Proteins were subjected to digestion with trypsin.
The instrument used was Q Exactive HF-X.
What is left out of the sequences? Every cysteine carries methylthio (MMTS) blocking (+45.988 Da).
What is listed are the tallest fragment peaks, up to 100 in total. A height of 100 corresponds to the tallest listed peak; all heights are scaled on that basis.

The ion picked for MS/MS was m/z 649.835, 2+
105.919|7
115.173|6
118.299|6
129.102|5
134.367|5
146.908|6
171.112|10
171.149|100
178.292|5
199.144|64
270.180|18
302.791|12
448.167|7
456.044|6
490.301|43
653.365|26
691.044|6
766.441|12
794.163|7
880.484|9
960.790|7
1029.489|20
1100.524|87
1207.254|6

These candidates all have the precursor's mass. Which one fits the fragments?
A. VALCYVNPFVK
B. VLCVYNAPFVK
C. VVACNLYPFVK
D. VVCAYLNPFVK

Candidate C: VVACNLYPFVK.

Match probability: 0.99
Assignments: 129.102 (y1-H2O+) | 171.112 (int(VA)) | 171.149 (a2+) | 199.144 (b2+) | 270.180 (b3+) | 448.167 (int(ACNL)) | 490.301 (y4+) | 653.365 (y5+) | 766.441 (y6+) | 880.484 (y7+) | 1029.489 (y8+) | 1100.524 (y9+)